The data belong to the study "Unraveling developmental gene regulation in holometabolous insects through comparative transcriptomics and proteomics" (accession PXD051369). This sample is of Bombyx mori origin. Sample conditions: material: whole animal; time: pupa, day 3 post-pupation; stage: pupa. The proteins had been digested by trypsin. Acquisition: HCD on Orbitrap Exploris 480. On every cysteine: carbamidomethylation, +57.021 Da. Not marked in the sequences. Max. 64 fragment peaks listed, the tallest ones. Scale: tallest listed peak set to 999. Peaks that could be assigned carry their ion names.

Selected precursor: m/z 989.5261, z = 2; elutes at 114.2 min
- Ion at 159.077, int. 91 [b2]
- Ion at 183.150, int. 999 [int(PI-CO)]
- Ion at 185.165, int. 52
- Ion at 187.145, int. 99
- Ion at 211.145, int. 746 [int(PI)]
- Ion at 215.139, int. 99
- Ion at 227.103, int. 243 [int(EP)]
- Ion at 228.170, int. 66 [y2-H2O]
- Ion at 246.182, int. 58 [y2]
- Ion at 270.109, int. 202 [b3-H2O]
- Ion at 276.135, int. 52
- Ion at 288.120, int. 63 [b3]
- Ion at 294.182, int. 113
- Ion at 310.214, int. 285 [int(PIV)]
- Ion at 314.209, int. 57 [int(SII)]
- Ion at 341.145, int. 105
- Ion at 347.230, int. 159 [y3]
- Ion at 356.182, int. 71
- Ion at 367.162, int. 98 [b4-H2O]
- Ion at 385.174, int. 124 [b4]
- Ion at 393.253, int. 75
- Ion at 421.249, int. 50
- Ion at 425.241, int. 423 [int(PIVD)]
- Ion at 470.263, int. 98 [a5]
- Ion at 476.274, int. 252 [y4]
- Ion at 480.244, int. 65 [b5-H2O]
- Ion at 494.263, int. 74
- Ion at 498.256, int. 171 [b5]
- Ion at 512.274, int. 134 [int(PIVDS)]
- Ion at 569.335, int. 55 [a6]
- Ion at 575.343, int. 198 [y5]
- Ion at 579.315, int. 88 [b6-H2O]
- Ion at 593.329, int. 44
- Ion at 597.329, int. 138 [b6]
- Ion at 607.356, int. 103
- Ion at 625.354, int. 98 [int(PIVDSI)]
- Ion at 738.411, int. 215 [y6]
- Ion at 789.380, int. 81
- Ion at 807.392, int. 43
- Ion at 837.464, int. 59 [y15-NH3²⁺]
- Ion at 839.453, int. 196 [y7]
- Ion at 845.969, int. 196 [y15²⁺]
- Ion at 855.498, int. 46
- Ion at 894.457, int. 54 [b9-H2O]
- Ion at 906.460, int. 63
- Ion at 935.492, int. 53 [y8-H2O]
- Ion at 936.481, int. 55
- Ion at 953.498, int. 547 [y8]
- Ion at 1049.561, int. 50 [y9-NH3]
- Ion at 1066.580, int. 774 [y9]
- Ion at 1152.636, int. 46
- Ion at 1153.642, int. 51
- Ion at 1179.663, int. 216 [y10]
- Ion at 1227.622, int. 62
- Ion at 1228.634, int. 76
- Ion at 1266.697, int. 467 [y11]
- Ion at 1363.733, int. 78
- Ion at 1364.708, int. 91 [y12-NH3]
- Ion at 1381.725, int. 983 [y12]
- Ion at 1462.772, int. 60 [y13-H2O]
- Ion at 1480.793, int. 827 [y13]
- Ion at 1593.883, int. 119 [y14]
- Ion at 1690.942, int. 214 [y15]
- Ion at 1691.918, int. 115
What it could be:
- GTEPIVDSIINTYVETVK: almost certain
Modified residues: none
Calculated monoisotopic mass: 1977.0306 Da
Matched intensity: 86%
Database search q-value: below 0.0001
Order taken from the database: G1-T2, V17-K18